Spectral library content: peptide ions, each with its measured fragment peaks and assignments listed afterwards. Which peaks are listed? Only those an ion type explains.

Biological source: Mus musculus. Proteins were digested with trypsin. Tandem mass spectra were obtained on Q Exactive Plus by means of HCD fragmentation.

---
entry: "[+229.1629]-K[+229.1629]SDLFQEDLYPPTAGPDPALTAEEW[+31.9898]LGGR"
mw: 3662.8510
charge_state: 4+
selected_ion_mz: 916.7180
mz: [120.08, 136.08, 158.09, 159.09, 175.12, 232.14, 270.11, 278.15, 282.18, 289.16, 296.16, 341.14, 367.20, 381.18, 395.25, 402.24, 424.22, 451.79, 525.32, 589.35, 603.29, 620.31, 653.87, 666.33, 702.88, 711.38, 749.35, 767.93, 849.46, 878.40, 949.43, 983.97, 984.47, 1050.48, 1163.56, 1331.66, 1421.77, 1697.91]
intensity: [17, 31, 6, 16, 15, 6, 10, 12, 7, 8, 13, 4, 11, 4, 20, 4, 10, 4, 6, 10, 11, 5, 7, 6, 4, 100, 8, 47, 25, 11, 13, 4, 6, 21, 8, 15, 4, 7]
annotation: ["imm F", "imm Y", "y(1)-NH3", "imm W", "y(1)", "y(2)", "int(GPD)", "int(PPT-H2O)", "int(PAL)", "y(3)", "int(PPT)", "int(AGPD)", "int(PPTA)", "int(PDPA)", "b(3)++", "y(4)", "int(PPTAG)", "b(4)++", "b(5)++", "b(6)++", "y(5)-NH3", "y(5)", "b(7)++", "y(12)++", "b(8)-NH3++", "b(8)++", "y(6)", "b(9)++", "b(10)++", "y(7)", "y(8)", "y(19)++", "y(19)++ isotope", "y(9)", "y(10)", "y(12)", "b(8)", "b(10)"]
Assignment confidence: high

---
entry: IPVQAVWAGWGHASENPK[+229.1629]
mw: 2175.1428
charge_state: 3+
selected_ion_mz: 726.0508
mz: [101.07, 110.07, 159.09, 167.09, 169.13, 172.11, 181.11, 183.15, 195.09, 197.13, 200.10, 209.10, 211.14, 228.13, 230.17, 258.12, 266.12, 286.15, 292.20, 299.17, 310.21, 315.14, 325.19, 357.19, 376.27, 396.22, 438.19, 438.27, 473.33, 481.31, 485.25, 495.29, 497.27, 506.27, 509.31, 534.78, 587.37, 627.83, 628.32, 656.33, 691.85, 716.41, 776.38, 784.89, 803.44, 834.42, 869.94, 870.44, 874.48, 925.46, 925.96, 933.97, 1011.54, 1068.56, 1293.66, 1294.66, 1295.67, 1311.66, 1382.71]
intensity: [13, 54, 37, 9, 66, 5, 4, 30, 10, 30, 16, 13, 42, 15, 70, 5, 7, 5, 7, 28, 8, 7, 48, 4, 43, 31, 3, 8, 100, 3, 4, 11, 3, 11, 5, 6, 22, 4, 4, 13, 13, 11, 3, 13, 41, 8, 4, 9, 33, 6, 7, 3, 7, 16, 4, 5, 6, 7, 4]
annotation: ["imm Q", "imm H", "imm W", "int(GH-CO)", "int(PV-CO)", "int(QA-CO)", "int(HA-CO)", "a(2)", "int(GH)", "int(PV)", "int(QA)", "int(HA)", "b(2)", "int(VQ)", "tag ion", "int(WA)", "int(GHA)", "int(VW)", "b(3)-H2O", "int(VQA)", "b(3)", "int(WAG)", "int(PVQ)", "int(AVW)", "y(1)", "int(PVQA)", "int(GWGH)", "b(4)", "y(2)", "a(5)", "int(QAVW)", "int(PVQAV)", "y(7)-H2O++", "y(7)++", "b(5)", "y(8)++", "y(3)", "y(9)++", "y(9)++ isotope", "y(10)++", "y(11)++", "y(4)", "y(12)-NH3++", "y(12)++", "y(5)", "y(13)++", "y(14)++", "y(14)++ isotope", "y(6)", "y(15)-NH3++", "y(15)-NH3++ isotope", "y(15)++", "y(7)", "y(8)", "y(10)-H2O", "y(10)-H2O isotope", "y(10)-H2O 2nd isotope", "y(10)", "y(11)"]
Assignment confidence: very high

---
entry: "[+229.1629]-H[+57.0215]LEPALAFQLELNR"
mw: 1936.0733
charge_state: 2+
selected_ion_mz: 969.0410
mz: [101.07, 110.07, 112.09, 120.08, 158.09, 175.12, 230.17, 272.13, 282.18, 289.16, 347.17, 353.22, 385.22, 396.25, 402.24, 424.25, 509.34, 509.80, 510.30, 537.33, 638.38, 647.36, 666.37, 763.43, 772.43, 806.47, 834.47, 919.56, 947.55, 960.54, 961.03, 990.52, 1018.58, 1019.59, 1103.62, 1165.65, 1271.71, 1400.75]
intensity: [6, 11, 7, 19, 9, 44, 100, 12, 5, 7, 4, 5, 3, 18, 19, 52, 18, 16, 19, 19, 19, 4, 47, 5, 4, 6, 9, 4, 9, 9, 20, 5, 9, 10, 5, 4, 23, 5]
annotation: ["imm Q", "imm H", "imm R-NH3", "imm F", "y(1)-NH3", "y(1)", "tag ion", "y(2)-NH3", "int(PAL)", "y(2)", "int(AFQ)", "int(PALA)", "y(3)-NH3", "a(1)", "y(3)", "b(1)", "a(2)", "b(7)++", "b(7)++ isotope", "b(2)", "a(3)", "b(9)++", "b(3)", "b(4)", "y(6)", "a(5)", "b(5)", "a(6)", "b(6)", "prec-NH3++", "prec-NH3++ isotope", "y(8)", "b(7)", "b(7) isotope", "y(9)", "b(8)", "y(11)", "y(12)"]
Assignment confidence: high